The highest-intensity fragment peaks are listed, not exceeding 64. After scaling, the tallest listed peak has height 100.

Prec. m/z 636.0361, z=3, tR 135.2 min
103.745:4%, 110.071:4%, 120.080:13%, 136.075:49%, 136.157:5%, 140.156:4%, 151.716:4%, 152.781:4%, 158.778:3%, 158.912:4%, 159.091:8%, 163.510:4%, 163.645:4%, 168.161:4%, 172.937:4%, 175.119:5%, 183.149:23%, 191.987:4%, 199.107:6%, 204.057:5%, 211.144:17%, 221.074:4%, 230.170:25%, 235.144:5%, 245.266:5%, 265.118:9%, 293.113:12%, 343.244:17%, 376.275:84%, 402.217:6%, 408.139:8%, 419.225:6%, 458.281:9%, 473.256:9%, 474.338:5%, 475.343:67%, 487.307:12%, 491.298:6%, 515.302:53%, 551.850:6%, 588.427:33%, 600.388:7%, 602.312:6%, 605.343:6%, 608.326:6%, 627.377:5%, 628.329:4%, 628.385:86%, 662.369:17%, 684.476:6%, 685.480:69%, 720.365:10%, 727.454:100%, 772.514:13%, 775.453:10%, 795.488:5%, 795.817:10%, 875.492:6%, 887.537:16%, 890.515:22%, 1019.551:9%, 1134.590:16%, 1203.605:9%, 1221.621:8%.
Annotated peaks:
y1+: 376.275
y2+: 475.343
y3+: 588.427
y4+: 685.480
y4++: 343.244
y5+: 772.514
y6+: 887.537
b2+: 402.217
b3+: 515.302
b4+: 628.385
b5+: 727.454
b6+: 890.515
b7+: 1019.551
b8+: 1134.590
b9+: 1221.621
b9-H2O+: 1203.605
a3+: 487.307
a4+: 600.388
int PL-CO: 183.149
int PL: 211.144
int YE-CO: 265.118
int YE: 293.113
int YED: 408.139
Y immonium: 136.075
tag ion: 230.170
ID: [TMT6plex]-DGLIVYEDSPLVK[TMT6plex]
Conf.: high, 99%
Formula: C82[13C]8H146N16[15N]2O26
Share of listed intensity explained: 77%
Cleavages seen: 11 of 12
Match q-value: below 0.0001
Source protein: VWFA domain-containing protein (VWA8, A0ABI7Y807)
Residues: 824-836
Taxon: Felis catus
Measured neutral mass: 1905.086 Da

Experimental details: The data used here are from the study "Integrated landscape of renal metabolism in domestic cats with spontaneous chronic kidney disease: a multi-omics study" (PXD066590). The sample under study is from Felis catus. Sample conditions: material: kidney cortex. Proteins were proteolysed with trypsin. Spectra from Orbitrap Fusion Lumos.